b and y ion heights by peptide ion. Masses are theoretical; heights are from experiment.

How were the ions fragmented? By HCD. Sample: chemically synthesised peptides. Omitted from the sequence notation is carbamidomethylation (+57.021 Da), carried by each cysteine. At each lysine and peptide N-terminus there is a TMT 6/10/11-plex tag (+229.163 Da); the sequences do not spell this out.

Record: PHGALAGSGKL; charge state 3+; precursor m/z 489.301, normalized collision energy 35
<peaks>
• picco 132.102 int. 0.03 "y1"
• picco 232.645 int. 0.14 "b2(2+)"
• picco 261.155 int. 0.56 "b3(2+)"
• picco 296.674 int. 1.00 "b4(2+)"
• picco 353.216 int. 0.31 "b5(2+)"
• picco 388.734 int. 0.06 "b6(2+)"
• picco 417.245 int. 0.05 "b7(2+)"
• picco 464.282 int. 0.07 "b2"
• picco 489.360 int. 0.20 "y2"
• picco 521.303 int. 0.13 "b3"
• picco 546.381 int. 0.24 "y3"
• picco 592.340 int. 0.43 "b4"
• picco 633.413 int. 0.18 "y4"
• picco 690.435 int. 0.40 "y5"
• picco 705.424 int. 0.15 "b5"
• picco 761.472 int. 0.27 "y6"
• picco 776.462 int. 0.04 "b6"
• picco 833.483 int. 0.02 "b7"
• picco 874.556 int. 0.04 "y7"
</peaks>

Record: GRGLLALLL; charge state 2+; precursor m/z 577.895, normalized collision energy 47
<peaks>
• picco 132.102 int. 0.13 "y1"
• picco 245.186 int. 0.19 "y2"
• picco 287.192 int. 0.04 "b1"
• picco 307.203 int. 0.21 "b4(2+)"
• picco 363.745 int. 0.54 "b5(2+)"
• picco 399.263 int. 1.00 "b6(2+)"
• picco 443.293 int. 0.10 "b2"
• picco 455.805 int. 0.28 "b7(2+)"
• picco 500.314 int. 0.05 "b3"
• picco 613.398 int. 0.16 "b4"
• picco 726.482 int. 0.44 "b5"
• picco 797.519 int. 0.75 "b6"
• picco 868.598 int. 0.03 "y8"
• picco 910.604 int. 0.16 "b7"
</peaks>

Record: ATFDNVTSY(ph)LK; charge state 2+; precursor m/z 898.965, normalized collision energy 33
<peaks>
• picco 301.207 int. 0.54 "b1"
• picco 376.276 int. 0.84 "y1"
• picco 402.255 int. 0.41 "b2"
• picco 489.360 int. 0.27 "y2"
• picco 549.323 int. 0.20 "b3"
• picco 664.350 int. 1.00 "b4"
• picco 732.389 int. 0.11 "y3"
• picco 778.393 int. 0.31 "b5"
• picco 819.422 int. 0.22 "y4"
• picco 877.462 int. 0.45 "b6"
• picco 920.469 int. 0.39 "y5"
• picco 978.509 int. 0.12 "b7"
• picco 1019.538 int. 0.08 "y6"
• picco 1065.541 int. 0.05 "b8"
• picco 1133.581 int. 0.28 "y7"
• picco 1248.607 int. 0.07 "y8"
• picco 1308.571 int. 0.04 "b9"
• picco 1395.676 int. 0.05 "y9"
• picco 1421.655 int. 0.06 "b10"
• picco 1496.724 int. 0.07 "y10"
</peaks>

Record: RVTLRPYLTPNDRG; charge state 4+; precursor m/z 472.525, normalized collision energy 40
<peaks>
• picco 193.639 int. 0.16 "b1(2+)"
• picco 232.140 int. 0.52 "y2"
• picco 279.635 int. 0.21 "y5(2+)"
• picco 285.862 int. 0.06 "b5(3+)"
• picco 293.697 int. 0.04 "b3(2+)"
• picco 318.213 int. 0.04 "b6(3+)"
• picco 347.167 int. 0.08 "y3"
• picco 350.239 int. 0.11 "b4(2+)"
• picco 372.568 int. 0.11 "b7(3+)"
• picco 410.262 int. 0.11 "b8(3+)"
• picco 428.290 int. 0.04 "b5(2+)"
• picco 443.945 int. 0.10 "b9(3+)"
• picco 461.210 int. 0.37 "y4"
• picco 476.816 int. 0.05 "b6(2+)"
• picco 514.310 int. 0.09 "b11(3+)"
• picco 552.653 int. 0.04 "b12(3+)"
• picco 558.263 int. 1.00 "y5"
• picco 558.348 int. 0.10 "b7(2+)"
• picco 614.890 int. 0.08 "b8(2+)"
• picco 659.311 int. 0.16 "y6"
• picco 665.414 int. 0.08 "b9(2+)"
• picco 772.395 int. 0.04 "y7"
• picco 935.458 int. 0.03 "y8"
• picco 1032.511 int. 0.05 "y9"
</peaks>

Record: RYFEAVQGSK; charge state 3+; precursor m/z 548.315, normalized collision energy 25
<peaks>
• picco 232.158 int. 0.04 "y2(2+)"
• picco 260.668 int. 0.02 "y3(2+)"
• picco 324.698 int. 0.15 "y4(2+)"
• picco 374.232 int. 0.05 "y5(2+)"
• picco 376.276 int. 0.10 "y1"
• picco 413.226 int. 0.27 "b4(2+)"
• picco 448.745 int. 0.26 "b5(2+)"
• picco 463.308 int. 0.14 "y2"
• picco 498.279 int. 0.68 "b6(2+)"
• picco 520.329 int. 0.91 "y3"
• picco 562.309 int. 1.00 "b7(2+)"
• picco 590.819 int. 0.17 "b8(2+)"
• picco 634.335 int. 0.09 "b9(2+)"
• picco 648.388 int. 0.56 "y4"
• picco 747.456 int. 0.08 "y5"
• picco 818.493 int. 0.11 "y6"
• picco 825.446 int. 0.05 "b4"
• picco 896.483 int. 0.13 "b5"
• picco 995.551 int. 0.25 "b6"
</peaks>

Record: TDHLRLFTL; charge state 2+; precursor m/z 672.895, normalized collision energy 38
<peaks>
• picco 233.150 int. 0.14 "y2"
• picco 331.218 int. 0.11 "b1"
• picco 348.698 int. 0.04 "b4(2+)"
• picco 426.748 int. 0.38 "b5(2+)"
• picco 446.245 int. 1.00 "b2"
• picco 483.290 int. 0.07 "b6(2+)"
• picco 556.824 int. 0.21 "b7(2+)"
• picco 583.304 int. 0.30 "b3"
• picco 607.348 int. 0.19 "b8(2+)"
• picco 649.403 int. 0.08 "y5"
• picco 696.388 int. 0.15 "b4"
• picco 762.487 int. 0.11 "y6"
• picco 899.546 int. 0.78 "y7"
• picco 1014.573 int. 0.10 "y8"
</peaks>

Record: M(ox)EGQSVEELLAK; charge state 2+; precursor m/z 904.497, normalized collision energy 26
<peaks>
• picco 376.276 int. 1.00 "y1"
• picco 377.206 int. 0.40 "b1"
• picco 447.313 int. 0.84 "y2"
• picco 506.248 int. 0.45 "b2"
• picco 560.397 int. 0.46 "y3"
• picco 563.270 int. 0.11 "b3"
• picco 673.481 int. 0.40 "y4"
• picco 691.328 int. 0.22 "b4"
• picco 778.360 int. 0.15 "b5"
• picco 802.524 int. 0.26 "y5"
• picco 877.429 int. 0.30 "b6"
• picco 931.566 int. 0.41 "y6"
• picco 1006.471 int. 0.22 "b7"
• picco 1030.635 int. 0.18 "y7"
• picco 1117.667 int. 0.35 "y8"
• picco 1135.514 int. 0.21 "b8"
• picco 1248.598 int. 0.24 "b9"
• picco 1302.747 int. 0.36 "y10"
• picco 1361.682 int. 0.38 "b10"
• picco 1431.789 int. 0.28 "y11"
• picco 1432.719 int. 0.45 "b11"
</peaks>

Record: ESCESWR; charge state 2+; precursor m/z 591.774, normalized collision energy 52
<peaks>
• picco 175.119 int. 1.00 "y1"
• picco 359.213 int. 0.48 "b1"
• picco 361.198 int. 0.14 "y2"
• picco 446.245 int. 0.35 "b2"
• picco 448.230 int. 0.19 "y3"
• picco 577.273 int. 0.05 "y4"
• picco 606.275 int. 0.28 "b3"
• picco 735.318 int. 0.18 "b4"
• picco 737.304 int. 0.02 "y5"
• picco 822.350 int. 0.03 "b5"
• picco 824.336 int. 0.06 "y6"
</peaks>

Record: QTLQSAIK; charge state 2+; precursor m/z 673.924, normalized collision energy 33
<peaks>
• picco 358.229 int. 0.88 "b1"
• picco 376.276 int. 1.00 "y1"
• picco 459.276 int. 0.52 "b2"
• picco 489.360 int. 0.37 "y2"
• picco 560.397 int. 0.31 "y3"
• picco 572.361 int. 0.52 "b3"
• picco 647.429 int. 0.70 "y4"
• picco 700.419 int. 0.54 "b4"
• picco 775.488 int. 0.53 "y5"
• picco 787.451 int. 0.33 "b5"
• picco 858.488 int. 0.57 "b6"
• picco 888.572 int. 0.34 "y6"
• picco 971.572 int. 0.55 "b7"
• picco 989.619 int. 0.79 "y7"
</peaks>

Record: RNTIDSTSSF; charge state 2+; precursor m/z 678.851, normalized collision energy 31
<peaks>
• picco 166.086 int. 0.36 "y1"
• picco 253.118 int. 0.40 "y2"
• picco 340.150 int. 0.05 "y3"
• picco 386.271 int. 0.04 "b1"
• picco 415.240 int. 1.00 "b5(2+)"
• picco 458.756 int. 0.09 "b6(2+)"
• picco 509.280 int. 0.14 "b7(2+)"
• picco 552.796 int. 0.15 "b8(2+)"
• picco 596.312 int. 0.12 "b9(2+)"
• picco 601.362 int. 0.03 "b3"
• picco 714.446 int. 0.07 "b4"
• picco 829.473 int. 0.18 "b5"
• picco 916.505 int. 0.05 "b6"
• picco 1017.553 int. 0.09 "b7"
• picco 1104.585 int. 0.06 "b8"
</peaks>

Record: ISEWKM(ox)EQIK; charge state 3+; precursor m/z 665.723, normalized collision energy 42
<peaks>
• picco 343.254 int. 0.68 "b1"
• picco 376.276 int. 1.00 "y1"
• picco 430.286 int. 0.31 "b2"
• picco 489.360 int. 0.35 "y2"
• picco 551.837 int. 0.30 "b5(2+)"
• picco 559.329 int. 0.61 "b3"
• picco 617.418 int. 0.30 "y3"
• picco 745.408 int. 0.19 "b4"
• picco 746.461 int. 0.22 "y4"
• picco 826.958 int. 0.03 "y9(2+)"
• picco 893.496 int. 0.03 "y5"
• picco 1619.887 int. 0.04 "b9"
</peaks>